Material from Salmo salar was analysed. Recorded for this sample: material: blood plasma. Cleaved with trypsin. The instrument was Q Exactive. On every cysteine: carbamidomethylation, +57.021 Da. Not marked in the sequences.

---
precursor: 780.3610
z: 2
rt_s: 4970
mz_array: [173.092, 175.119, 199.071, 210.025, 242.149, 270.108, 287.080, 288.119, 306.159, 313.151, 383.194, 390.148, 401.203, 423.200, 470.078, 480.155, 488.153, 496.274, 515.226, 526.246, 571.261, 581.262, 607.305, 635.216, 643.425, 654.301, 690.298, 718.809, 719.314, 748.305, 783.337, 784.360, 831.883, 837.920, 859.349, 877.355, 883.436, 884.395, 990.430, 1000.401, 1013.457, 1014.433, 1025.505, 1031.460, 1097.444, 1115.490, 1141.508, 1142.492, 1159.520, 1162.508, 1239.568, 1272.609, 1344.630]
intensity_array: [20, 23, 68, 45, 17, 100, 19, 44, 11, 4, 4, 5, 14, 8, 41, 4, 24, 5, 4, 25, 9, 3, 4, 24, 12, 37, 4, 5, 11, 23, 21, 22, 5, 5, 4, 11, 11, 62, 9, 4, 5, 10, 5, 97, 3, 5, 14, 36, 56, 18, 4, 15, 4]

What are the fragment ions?
y1 (175.119), y2 (306.159), y4 (526.246), y5 (654.301), y6 (783.337), y7 (884.395), y8 (1031.460), y9 (1159.520), y10 (1272.609), b3 (288.119), b4 (401.203), y8-H2O (1013.457), y8-NH3 (1014.433), y9-H2O (1141.508), y9-NH3 (1142.492), y9-H2O²⁺ (571.261), b2-H2O (199.071), b3-H2O (270.108), b4-H2O (383.194), internal-TA (173.092), internal-LQ (242.149)

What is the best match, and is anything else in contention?
DTALQFTEQGYMR, 99%

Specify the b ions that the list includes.
b3 and b4.

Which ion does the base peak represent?
m/z 270.108 = b3-H2O; the first 3 residues (DTA), charge 1+ after loss of water.